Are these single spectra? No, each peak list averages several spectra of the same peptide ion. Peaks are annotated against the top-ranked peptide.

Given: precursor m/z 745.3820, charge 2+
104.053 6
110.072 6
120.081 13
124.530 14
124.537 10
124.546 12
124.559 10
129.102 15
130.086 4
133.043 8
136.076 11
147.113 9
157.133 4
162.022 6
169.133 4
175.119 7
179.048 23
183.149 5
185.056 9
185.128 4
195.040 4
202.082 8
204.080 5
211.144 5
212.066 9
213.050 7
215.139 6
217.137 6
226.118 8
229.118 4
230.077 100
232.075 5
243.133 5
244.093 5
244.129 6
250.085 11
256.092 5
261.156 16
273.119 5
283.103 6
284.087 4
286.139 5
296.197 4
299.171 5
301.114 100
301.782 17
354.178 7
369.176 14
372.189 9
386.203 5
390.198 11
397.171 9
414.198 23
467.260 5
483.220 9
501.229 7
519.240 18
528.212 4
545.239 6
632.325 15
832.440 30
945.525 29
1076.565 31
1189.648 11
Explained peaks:
  147.113 y1 +K
  261.156 y2 +N
  390.198 y3 +E
  519.240 y4 +E
  632.325 y5 +L
  832.440 y7 +SL
  945.525 y8 +L
  1076.565 y9 +M
  1189.648 y10 +L
  230.077 b2 +DN
  301.114 b3 +A
  414.198 b4 +L
  545.239 b5 +M
  129.102 y1-H2O
  130.086 y1-NH3
  244.129 y2-NH3
  372.189 y3-H2O
  501.229 y4-H2O
  212.066 b2-H2O
  213.050 b2-NH3
  283.103 b3-H2O
  284.087 b3-NH3
  397.171 b4-NH3
  528.212 b5-NH3
  202.082 a2
  273.119 a3
  386.203 a4
  157.133 int AL-CO
  185.128 int AL
  215.139 int LE-CO
  243.133 int LE
  244.093 int EN
  299.171 int NAL
  104.053 imm. M
Likeliest peptide: DNALMLSLLEENK
Est. probability: 99%
Other candidates: none
Chemical formula: C63H108N16O23S
Monoisotopic mass: 1488.7494 Da
Bonds covered: 10 of 12
Source protein: Alpha-2-macroglobulin (yfhM, P76578)
Location: 1388-1400
Protein's organism: Escherichia coli

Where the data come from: Species: Escherichia coli. Spectra were acquired by HCD fragmentation.